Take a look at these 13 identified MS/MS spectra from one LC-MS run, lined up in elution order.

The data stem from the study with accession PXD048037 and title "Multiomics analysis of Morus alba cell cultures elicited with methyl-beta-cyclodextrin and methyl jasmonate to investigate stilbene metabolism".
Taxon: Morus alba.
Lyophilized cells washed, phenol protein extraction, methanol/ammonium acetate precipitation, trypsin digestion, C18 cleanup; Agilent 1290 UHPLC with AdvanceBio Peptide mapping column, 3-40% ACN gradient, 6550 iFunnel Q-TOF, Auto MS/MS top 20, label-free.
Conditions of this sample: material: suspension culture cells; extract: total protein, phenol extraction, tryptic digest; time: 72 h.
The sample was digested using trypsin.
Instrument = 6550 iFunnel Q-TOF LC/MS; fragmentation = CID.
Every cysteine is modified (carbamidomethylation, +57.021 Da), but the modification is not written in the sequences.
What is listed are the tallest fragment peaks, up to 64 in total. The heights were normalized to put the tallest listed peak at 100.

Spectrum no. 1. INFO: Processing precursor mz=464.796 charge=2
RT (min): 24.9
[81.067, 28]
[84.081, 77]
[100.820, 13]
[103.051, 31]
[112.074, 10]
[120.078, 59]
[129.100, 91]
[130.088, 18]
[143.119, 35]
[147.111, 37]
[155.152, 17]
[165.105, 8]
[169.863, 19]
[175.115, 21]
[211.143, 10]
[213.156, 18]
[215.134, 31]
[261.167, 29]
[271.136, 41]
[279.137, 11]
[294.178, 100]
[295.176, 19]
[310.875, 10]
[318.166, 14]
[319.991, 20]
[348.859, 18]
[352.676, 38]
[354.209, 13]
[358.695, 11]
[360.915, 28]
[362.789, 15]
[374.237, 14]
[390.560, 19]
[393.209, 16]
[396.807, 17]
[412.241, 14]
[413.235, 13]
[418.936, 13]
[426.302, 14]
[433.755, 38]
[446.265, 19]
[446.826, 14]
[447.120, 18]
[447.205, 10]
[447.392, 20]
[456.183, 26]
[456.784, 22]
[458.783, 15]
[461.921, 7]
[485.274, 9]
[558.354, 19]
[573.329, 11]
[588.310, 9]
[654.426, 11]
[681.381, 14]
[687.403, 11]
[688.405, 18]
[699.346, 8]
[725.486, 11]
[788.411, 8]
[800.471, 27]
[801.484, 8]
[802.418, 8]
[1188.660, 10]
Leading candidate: KIEALVAGK
P(correct): 0.90
Other candidates: n/a
Chemical formula: C42H77N11O12 | Calculated monoisotopic mass: 927.5753 Da | Cleavages seen: 6 of 8
Peak assignments: Imm-K-NH3 (84.081), y1-H2O (129.100), y1-NH3 (130.088), y1 (147.111), b3-NH3 (354.209), y4 (374.237), y6 (558.354), b6 (654.426), y7 (687.403), y8 (800.471)

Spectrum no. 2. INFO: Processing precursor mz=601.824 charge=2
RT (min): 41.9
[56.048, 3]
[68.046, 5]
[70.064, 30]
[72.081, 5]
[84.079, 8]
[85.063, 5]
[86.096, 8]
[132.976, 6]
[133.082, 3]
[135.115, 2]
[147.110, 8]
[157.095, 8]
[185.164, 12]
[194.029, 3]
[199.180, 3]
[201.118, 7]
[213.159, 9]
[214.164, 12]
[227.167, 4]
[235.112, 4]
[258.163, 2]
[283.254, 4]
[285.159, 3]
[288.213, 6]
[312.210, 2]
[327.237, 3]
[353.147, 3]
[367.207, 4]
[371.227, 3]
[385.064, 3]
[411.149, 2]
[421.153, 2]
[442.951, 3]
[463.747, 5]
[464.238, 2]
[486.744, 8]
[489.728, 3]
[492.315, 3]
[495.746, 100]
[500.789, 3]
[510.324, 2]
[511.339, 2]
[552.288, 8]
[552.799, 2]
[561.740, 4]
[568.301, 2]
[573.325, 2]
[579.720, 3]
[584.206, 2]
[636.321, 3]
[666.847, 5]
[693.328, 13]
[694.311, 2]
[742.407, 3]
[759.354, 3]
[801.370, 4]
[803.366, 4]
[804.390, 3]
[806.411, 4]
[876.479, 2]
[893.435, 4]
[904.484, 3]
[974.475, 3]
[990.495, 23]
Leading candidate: VLPSIGNEVM[+15.9949]K
P(correct): 0.99
Other candidates: n/a
Chemical formula: C52H91N13O17S | Calculated monoisotopic mass: 1201.6377 Da | Cleavages seen: 6 of 10
Peak assignments: Imm-P (70.064), Imm-V (72.081), Imm-K-NH3 (84.079), Imm-L/I (86.096), y1 (147.110), a2 (185.164), b2 (213.159), y9-CH4SO(2+) (463.747), y9-H2O(2+) (486.744), b5-H2O (492.315), y9(2+) (495.746), b5 (510.324), y10(2+) (552.288), y6 (693.328), y7-CH4SO (742.407), y7 (806.411), y8 (893.435), y9 (990.495)

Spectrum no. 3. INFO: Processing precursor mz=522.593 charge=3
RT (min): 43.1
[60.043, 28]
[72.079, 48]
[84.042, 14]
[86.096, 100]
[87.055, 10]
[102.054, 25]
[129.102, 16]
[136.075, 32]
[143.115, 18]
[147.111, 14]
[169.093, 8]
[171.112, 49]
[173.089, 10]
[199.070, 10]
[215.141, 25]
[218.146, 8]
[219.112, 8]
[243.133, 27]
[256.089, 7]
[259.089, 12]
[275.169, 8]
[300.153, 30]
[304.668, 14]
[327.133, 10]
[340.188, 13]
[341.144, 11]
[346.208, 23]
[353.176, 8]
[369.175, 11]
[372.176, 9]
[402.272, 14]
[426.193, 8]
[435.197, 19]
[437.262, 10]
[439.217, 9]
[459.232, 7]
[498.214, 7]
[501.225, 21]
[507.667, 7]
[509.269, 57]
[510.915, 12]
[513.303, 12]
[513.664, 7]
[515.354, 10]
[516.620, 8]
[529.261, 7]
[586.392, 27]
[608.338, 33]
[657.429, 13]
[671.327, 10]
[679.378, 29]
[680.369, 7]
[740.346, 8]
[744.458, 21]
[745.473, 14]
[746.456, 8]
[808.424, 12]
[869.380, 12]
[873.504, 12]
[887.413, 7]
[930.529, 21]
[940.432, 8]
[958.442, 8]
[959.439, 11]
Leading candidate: IEEELGSEAVYAGAK
P(correct): 0.99
Other candidates: n/a
Chemical formula: C68H108N16O26 | Calculated monoisotopic mass: 1564.7621 Da | Cleavages seen: 12 of 14
Peak assignments: Imm-S (60.043), Imm-V (72.079), Imm-L/I (86.096), Imm-E (102.054), y1-H2O (129.102), Imm-Y (136.075), y1 (147.111), a2 (215.141), y2 (218.146), b2 (243.133), y3 (275.169), y6(2+) (304.668), y7(2+) (340.188), y4 (346.208), b3 (372.176), y9-H2O(2+) (439.217), b4 (501.225), y5 (509.269), y6 (608.338), b6 (671.327), y7 (679.378), b7-H2O (740.346), y8 (808.424), b8-H2O (869.380), b8 (887.413), b9-H2O (940.432), b9 (958.442)
Likely also present: LGESAAIAAIK, charge 2, m/z 522.31; its peaks: b2 (171.112), b3 (300.153), y4 (402.272), y5 (515.354), b6 (529.261), y6 (586.392), y7 (657.429), y8 (744.458), y9 (873.504), y10 (930.529)

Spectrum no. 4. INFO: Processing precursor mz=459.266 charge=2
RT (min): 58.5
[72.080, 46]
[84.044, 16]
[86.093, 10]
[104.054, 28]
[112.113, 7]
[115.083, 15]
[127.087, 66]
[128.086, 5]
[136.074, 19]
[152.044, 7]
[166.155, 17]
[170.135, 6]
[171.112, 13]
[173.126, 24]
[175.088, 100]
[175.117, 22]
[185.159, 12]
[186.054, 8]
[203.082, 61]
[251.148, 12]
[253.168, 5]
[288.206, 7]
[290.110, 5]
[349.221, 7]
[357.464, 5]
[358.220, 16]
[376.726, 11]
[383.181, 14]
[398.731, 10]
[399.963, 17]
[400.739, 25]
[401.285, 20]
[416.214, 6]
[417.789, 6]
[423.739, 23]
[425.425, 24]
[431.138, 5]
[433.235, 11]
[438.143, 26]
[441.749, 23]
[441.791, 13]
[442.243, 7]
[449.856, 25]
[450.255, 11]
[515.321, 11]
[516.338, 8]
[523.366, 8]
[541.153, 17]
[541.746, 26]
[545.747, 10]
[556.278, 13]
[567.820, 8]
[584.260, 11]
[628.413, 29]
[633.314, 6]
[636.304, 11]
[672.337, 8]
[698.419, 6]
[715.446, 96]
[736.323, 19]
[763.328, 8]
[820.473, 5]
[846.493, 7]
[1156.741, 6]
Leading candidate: AMSLNLLR
P(correct): 0.99
Other candidates: n/a
Chemical formula: C39H72N12O11S | Calculated monoisotopic mass: 916.5164 Da | Cleavages seen: 7 of 7
Peak assignments: Imm-L/I (86.093), Imm-M (104.054), a2 (175.088), y1 (175.117), b2 (203.082), y2 (288.206), b3 (290.110), y6-H2O(2+) (349.221), y6(2+) (358.220), y3 (401.285), y7(2+) (423.739), p-H2O(2+) (450.255), y4 (515.321), y5 (628.413), y6-NH3 (698.419), y6 (715.446), y7 (846.493)

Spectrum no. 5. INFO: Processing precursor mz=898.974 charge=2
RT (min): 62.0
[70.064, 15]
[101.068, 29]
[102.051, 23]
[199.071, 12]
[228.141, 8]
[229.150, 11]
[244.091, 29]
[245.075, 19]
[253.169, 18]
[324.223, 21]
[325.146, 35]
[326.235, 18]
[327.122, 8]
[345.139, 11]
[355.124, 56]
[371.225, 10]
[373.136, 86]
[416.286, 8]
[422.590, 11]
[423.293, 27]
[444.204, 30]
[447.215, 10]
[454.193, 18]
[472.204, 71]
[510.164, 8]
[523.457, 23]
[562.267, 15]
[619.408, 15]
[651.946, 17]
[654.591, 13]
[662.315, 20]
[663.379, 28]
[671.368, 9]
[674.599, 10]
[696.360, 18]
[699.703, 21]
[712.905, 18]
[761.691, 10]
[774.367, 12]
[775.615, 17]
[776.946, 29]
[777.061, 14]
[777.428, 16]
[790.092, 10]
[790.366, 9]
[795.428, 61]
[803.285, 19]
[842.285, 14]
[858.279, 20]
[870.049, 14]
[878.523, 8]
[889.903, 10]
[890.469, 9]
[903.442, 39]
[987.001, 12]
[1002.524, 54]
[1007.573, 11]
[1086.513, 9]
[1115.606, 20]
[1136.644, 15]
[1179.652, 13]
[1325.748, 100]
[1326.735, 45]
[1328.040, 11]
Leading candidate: EDQVPLIVIQTNDGQK
P(correct): 0.99
Other candidates: n/a
Chemical formula: C77H129N21O28 | Calculated monoisotopic mass: 1795.9316 Da | Cleavages seen: 9 of 15
Peak assignments: Imm-P (70.064), internal DQ (244.091), b2 (245.075), a3 (345.139), b3-H2O (355.124), b3 (373.136), y4 (447.215), b4-H2O (454.193), b4 (472.204), y6 (662.315), y12(2+) (663.379), y13(2+) (712.905), y14(2+) (776.946), b7-H2O (777.428), y7 (790.366), b7 (795.428), p-NH3(2+) (890.469), y8 (903.442), y9 (1002.524), b9 (1007.573), y10 (1115.606), y12 (1325.748)

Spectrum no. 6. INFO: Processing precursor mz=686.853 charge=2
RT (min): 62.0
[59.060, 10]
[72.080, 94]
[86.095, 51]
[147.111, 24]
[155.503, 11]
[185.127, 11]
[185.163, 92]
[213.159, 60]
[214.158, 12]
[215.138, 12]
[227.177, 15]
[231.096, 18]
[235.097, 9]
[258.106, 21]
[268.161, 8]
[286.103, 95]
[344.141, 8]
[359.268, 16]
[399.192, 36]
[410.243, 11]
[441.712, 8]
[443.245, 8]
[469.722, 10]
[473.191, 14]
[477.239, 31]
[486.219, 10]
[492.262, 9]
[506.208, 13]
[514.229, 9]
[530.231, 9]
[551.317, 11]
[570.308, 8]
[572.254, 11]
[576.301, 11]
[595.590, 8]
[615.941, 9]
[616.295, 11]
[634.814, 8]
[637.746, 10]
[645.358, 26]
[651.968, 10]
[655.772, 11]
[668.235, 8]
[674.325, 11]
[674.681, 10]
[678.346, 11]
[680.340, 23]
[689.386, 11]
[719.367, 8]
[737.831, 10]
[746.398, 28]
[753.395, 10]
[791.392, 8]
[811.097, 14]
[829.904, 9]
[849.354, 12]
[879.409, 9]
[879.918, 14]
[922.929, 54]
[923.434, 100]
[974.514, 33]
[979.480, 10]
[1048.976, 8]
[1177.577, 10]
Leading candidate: [+42.0106]-GDAIDLTGDGGVIK
P(correct): 0.90
Other candidates: n/a
Chemical formula: C58H97N15O23 | Calculated monoisotopic mass: 1371.6882 Da | Cleavages seen: 6 of 13
Peak assignments: Imm-V (72.080), Imm-L/I (86.095), y1 (147.111), a3 (258.106), b3 (286.103), y3 (359.268), b4 (399.192), y7 (645.358), p-NH3(2+) (678.346), y8 (746.398), y10 (974.514)

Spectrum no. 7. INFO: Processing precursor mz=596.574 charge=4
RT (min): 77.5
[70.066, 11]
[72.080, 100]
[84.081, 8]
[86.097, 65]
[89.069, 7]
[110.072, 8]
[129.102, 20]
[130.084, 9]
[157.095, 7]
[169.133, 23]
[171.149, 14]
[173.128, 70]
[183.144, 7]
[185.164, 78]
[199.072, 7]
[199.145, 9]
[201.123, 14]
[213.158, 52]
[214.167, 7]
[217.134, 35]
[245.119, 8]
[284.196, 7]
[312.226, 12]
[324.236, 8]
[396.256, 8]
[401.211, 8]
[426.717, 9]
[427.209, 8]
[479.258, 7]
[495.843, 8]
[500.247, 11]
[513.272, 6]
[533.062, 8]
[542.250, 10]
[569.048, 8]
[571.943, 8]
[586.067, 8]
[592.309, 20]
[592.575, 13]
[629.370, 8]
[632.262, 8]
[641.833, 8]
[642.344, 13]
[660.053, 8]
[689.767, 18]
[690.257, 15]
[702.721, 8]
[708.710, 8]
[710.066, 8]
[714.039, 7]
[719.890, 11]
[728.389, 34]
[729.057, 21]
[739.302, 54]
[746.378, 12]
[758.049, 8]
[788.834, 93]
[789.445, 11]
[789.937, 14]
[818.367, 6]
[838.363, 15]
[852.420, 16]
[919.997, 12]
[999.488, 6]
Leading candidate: SLTDKPFGVGVVLAFPHEENVK
P(correct): 0.90
Other candidates: n/a
Chemical formula: C110H171N27O32 | Calculated monoisotopic mass: 2382.2583 Da | Cleavages seen: 8 of 21
Peak assignments: Imm-P (70.066), Imm-V (72.080), Imm-K-NH3 (84.081), Imm-L/I (86.097), Imm-H (110.072), y1-H2O (129.102), y1-NH3 (130.084), a2 (173.128), b2 (201.123), internal VLA (284.196), internal VVL (312.226), y7(2+) (426.717), y8(2+) (500.247), y10(2+) (592.309), y11(2+) (641.833), b6 (642.344), y13(2+) (719.890), y20(3+) (728.389), y7 (852.420), y17(2+) (919.997), y8 (999.488)

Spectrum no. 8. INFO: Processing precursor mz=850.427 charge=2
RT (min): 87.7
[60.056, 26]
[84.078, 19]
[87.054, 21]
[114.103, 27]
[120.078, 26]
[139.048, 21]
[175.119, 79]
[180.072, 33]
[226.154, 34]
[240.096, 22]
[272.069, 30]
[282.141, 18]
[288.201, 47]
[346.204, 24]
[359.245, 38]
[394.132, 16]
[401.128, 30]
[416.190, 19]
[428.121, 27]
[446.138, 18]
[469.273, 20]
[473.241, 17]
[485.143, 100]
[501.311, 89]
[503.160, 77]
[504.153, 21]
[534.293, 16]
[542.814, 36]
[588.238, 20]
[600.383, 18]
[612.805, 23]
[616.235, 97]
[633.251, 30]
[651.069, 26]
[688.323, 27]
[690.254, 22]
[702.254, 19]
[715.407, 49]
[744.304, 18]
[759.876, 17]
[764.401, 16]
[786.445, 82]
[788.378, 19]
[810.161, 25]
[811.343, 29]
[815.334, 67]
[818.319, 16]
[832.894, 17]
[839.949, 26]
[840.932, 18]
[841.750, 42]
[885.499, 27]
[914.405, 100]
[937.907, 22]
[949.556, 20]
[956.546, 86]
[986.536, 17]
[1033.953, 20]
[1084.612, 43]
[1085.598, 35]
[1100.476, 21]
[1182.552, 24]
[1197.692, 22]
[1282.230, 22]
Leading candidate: [-17.0265]-QCSSGLQAVADVAAAIR
P(correct): 0.99
Other candidates: n/a
Chemical formula: C70H118N22O25S | Calculated monoisotopic mass: 1698.8359 Da | Cleavages seen: 13 of 16
Peak assignments: y1 (175.119), b2 (272.069), y2 (288.201), y3 (359.245), b4-H2O (428.121), b4 (446.138), b5-H2O (485.143), y5 (501.311), b5 (503.160), y11-NH3(2+) (534.293), y11(2+) (542.814), y6 (600.383), b6 (616.235), y7 (715.407), b7 (744.304), y8 (786.445), b8 (815.334), y9 (885.499), b9 (914.405), y10 (956.546), y11 (1084.612), b11 (1100.476), y12 (1197.692)

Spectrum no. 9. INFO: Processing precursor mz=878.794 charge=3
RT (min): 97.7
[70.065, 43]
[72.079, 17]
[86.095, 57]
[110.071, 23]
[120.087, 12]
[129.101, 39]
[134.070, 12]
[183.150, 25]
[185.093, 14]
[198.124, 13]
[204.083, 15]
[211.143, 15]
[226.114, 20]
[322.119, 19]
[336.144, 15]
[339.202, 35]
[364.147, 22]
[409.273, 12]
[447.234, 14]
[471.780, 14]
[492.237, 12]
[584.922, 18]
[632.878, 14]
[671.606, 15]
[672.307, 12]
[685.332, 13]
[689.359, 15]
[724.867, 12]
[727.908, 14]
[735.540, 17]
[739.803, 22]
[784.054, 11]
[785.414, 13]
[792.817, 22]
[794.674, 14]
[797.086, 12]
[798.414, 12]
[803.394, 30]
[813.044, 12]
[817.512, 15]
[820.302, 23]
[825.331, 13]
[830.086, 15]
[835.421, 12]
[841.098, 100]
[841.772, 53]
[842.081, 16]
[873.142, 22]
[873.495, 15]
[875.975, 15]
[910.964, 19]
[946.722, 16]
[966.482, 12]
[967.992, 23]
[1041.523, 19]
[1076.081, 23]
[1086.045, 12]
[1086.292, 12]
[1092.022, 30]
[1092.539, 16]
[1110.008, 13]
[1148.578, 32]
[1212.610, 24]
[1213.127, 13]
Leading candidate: IPQLTFDLVFEKEFELTHNWK
P(correct): 0.90
Other candidates: n/a
Chemical formula: C126H184N28O34 | Calculated monoisotopic mass: 2633.3530 Da | Cleavages seen: 9 of 20
Peak assignments: Imm-P (70.065), Imm-V (72.079), Imm-L/I (86.095), Imm-H (110.071), y1-H2O (129.101), a2 (183.150), b2 (211.143), b3 (339.202), internal TFD (364.147), y3 (447.234), y5 (685.332), y6 (798.414), y20(3+) (841.098), y15(2+) (967.992), y16(2+) (1041.523), b18-NH3(2+) (1086.045), y17(2+) (1092.022), y18(2+) (1148.578), y19(2+) (1212.610)

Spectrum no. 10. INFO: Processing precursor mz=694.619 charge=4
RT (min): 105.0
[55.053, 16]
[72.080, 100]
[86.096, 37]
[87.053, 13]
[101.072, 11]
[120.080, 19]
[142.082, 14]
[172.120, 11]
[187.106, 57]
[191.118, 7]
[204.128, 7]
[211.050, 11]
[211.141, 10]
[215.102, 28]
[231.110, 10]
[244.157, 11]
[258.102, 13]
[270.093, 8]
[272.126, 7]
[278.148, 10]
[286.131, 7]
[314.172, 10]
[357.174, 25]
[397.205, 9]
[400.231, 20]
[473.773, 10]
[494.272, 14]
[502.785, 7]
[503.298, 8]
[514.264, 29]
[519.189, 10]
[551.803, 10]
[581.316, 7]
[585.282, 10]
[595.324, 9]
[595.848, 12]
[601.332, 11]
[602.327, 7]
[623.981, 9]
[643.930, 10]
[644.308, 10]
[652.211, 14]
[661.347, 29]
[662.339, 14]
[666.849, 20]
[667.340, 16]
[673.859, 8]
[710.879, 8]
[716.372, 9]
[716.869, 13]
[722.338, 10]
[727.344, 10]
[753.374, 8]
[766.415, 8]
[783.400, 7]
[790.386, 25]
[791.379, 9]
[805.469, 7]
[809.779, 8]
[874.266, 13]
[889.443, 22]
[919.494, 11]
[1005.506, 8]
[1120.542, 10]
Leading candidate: DVLNILHNLQGDVVAADVVEFNPQR
P(correct): 0.90
Other candidates: n/a
Chemical formula: C122H195N35O39 | Calculated monoisotopic mass: 2774.4351 Da | Cleavages seen: 10 of 24
Peak assignments: Imm-V (72.080), Imm-L/I (86.096), Imm-Q (101.072), Imm-F (120.080), a2 (187.106), b2 (215.102), internal DVV (314.172), internal VAAD (357.174), y3 (400.231), y4 (514.264), y5-NH3 (644.308), y5 (661.347), b12(2+) (666.849), b13(2+) (716.372), b13(2+) M+1 (716.869), y6 (790.386), b7 (805.469), y7 (889.443), b8 (919.494)

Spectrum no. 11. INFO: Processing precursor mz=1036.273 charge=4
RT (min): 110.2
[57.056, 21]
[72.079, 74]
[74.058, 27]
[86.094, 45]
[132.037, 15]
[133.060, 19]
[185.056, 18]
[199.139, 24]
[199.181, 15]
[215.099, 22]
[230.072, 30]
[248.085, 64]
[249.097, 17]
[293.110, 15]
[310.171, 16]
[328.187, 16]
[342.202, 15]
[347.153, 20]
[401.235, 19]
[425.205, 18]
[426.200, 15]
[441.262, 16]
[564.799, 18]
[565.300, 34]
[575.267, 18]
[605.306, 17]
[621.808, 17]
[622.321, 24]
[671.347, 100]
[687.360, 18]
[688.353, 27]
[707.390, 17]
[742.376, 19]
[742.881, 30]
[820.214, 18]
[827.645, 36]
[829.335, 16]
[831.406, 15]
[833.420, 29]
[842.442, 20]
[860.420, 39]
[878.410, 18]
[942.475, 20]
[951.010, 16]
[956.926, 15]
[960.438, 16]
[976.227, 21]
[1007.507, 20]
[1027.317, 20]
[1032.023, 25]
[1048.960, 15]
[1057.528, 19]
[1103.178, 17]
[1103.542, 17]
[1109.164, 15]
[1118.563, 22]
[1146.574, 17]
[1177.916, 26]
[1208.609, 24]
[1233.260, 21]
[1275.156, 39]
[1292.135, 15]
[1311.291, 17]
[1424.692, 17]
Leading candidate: FRSDVPQGGLANVAATVMNLHGLEAPSNYETTLIEVVDN
P(correct): 0.90
Other candidates: n/a
Chemical formula: C180H285N49O61S | Calculated monoisotopic mass: 4141.0426 Da | Cleavages seen: 14 of 38
Peak assignments: Imm-V (72.079), Imm-T (74.058), Imm-L/I (86.094), y1 (133.060), y2 (248.085), internal EVV (328.187), internal IEV (342.202), y3 (347.153), b11(2+) (564.799), y5 (575.267), b5 (605.306), b12(2+) (621.808), b13(2+) (671.347), y6 (688.353), b15(2+) (742.376), b15(2+) M+1 (742.881), b17(2+) (842.442), p-NH3(4+) (1032.023), b10 (1057.528), b22(2+) (1118.563), b25(2+) (1275.156)

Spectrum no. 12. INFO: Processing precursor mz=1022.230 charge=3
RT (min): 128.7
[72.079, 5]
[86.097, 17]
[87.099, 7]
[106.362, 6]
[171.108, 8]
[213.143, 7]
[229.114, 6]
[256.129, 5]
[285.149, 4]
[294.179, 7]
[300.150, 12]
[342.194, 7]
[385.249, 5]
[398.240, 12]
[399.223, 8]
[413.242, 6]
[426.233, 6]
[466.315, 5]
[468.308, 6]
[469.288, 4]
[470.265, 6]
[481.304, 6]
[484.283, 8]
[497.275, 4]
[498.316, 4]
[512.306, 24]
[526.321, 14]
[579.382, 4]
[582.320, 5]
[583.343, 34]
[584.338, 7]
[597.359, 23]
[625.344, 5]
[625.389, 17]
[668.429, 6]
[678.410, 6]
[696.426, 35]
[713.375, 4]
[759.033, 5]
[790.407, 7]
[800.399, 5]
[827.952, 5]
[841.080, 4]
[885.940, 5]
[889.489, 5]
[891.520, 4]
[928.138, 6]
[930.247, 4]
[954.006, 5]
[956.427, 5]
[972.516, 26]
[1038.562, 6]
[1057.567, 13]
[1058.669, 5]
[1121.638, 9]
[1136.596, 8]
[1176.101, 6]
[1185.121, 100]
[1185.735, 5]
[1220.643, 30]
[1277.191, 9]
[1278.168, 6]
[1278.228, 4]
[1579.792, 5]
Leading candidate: VALDLLAPSAGLPPIGAIEEMDKVVGDVFK
P(correct): 0.90
Other candidates: n/a
Chemical formula: C140H230N32O42S | Calculated monoisotopic mass: 3063.6566 Da | Cleavages seen: 10 of 29
Peak assignments: Imm-V (72.079), Imm-L/I (86.097), internal APS (256.129), y2 (294.179), b4 (399.223), internal PSAGL (426.233), b5 (512.306), b6 (625.389), a7 (668.429), b7-H2O (678.410), b7 (696.426), y14(2+) (790.407), y8 (891.520), y18(2+) (972.516), y20(2+) (1057.567), b12 (1121.638), y22(2+) (1136.596), y23-H2O(2+) (1176.101), y23(2+) (1185.121), y24(2+) (1220.643), y25(2+) (1277.191), y14 (1579.792)

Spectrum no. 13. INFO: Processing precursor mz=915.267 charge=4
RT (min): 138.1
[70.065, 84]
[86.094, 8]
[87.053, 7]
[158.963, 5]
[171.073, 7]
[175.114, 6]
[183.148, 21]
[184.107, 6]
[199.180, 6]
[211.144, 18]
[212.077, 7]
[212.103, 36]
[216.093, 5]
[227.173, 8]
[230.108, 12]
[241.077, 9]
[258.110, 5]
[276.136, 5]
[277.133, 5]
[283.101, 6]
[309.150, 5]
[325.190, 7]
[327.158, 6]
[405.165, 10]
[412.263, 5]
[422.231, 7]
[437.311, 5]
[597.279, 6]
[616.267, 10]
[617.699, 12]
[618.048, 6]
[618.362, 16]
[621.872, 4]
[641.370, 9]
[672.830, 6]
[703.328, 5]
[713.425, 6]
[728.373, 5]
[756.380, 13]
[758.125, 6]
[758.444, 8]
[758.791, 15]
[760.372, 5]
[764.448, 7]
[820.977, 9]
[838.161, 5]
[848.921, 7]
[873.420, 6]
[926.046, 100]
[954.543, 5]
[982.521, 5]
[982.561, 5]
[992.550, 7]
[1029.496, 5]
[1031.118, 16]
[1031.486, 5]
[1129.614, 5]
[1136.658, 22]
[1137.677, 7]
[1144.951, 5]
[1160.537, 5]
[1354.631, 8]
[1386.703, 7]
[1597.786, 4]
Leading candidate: LLPLMDWLFQEPNPIPLNTALAQLGVVRPVFR
P(correct): 0.90
Other candidates: n/a
Chemical formula: C173H273N43O42S | Calculated monoisotopic mass: 3657.0269 Da | Cleavages seen: 11 of 31
Peak assignments: Imm-P (70.065), Imm-L/I (86.094), Imm-N (87.053), y1 (175.114), internal LP-CO (183.148), internal PN-CO (184.107), a2 (199.180), internal LP (211.144), internal PN (212.103), b2 (227.173), internal GVVR (412.263), b4 (437.311), y17(3+) (617.699), y13(2+) (713.425), y21(3+) (758.125), y15(2+) (820.977), y17(2+) (926.046), a8 (954.543), b8 (982.561), y26(3+) (992.550), y19(2+) (1031.118), b9 (1129.614), y21(2+) (1136.658), b11 (1386.703), b13 (1597.786)